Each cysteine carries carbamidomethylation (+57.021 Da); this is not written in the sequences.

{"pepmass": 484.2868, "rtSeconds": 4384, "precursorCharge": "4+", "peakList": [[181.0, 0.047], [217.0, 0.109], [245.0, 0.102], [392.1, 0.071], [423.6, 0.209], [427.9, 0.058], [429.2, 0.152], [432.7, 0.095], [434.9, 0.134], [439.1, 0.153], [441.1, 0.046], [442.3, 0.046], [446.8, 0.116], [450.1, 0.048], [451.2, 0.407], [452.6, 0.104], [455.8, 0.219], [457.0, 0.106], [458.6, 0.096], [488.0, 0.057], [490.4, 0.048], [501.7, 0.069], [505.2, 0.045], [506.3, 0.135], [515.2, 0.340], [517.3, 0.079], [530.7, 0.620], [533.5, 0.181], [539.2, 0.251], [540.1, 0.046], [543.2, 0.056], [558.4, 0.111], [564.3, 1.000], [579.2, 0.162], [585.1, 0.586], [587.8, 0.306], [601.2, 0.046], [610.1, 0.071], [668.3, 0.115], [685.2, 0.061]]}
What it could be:
1) DEFIKRMVAKAKTLKVG, probability 0.99
Molecular formula: C87H152N24O23S; Theoretical neutral mass: 1933.1183 Da; Precursor error: -0.1 ppm; Share of listed intensity explained: 35%; Taxon: Schizosaccharomyces pombe; Measured neutral mass: 1933.118 Da
Marked peaks: 564.3 = y15^3; 515.2 = y14^3; 587.8 = b15^3; 434.9 = y12^3; 217.0 = a2; 245.0 = b2; 458.6 = y9^2; 517.3 = y5; 610.1 = b10^2; 392.1 = b3; 505.2 = b4

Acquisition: organism=Schizosaccharomyces pombe OY26. The sample: strain: oy26; material: whole cell lysate; extract: in-gel digest with AspN. The digest was prepared with Asp-N. Fragmentation: CID; instrument: LTQ Orbitrap Elite. Low-resolution MS/MS; allow 0.5 m/z on fragment masses.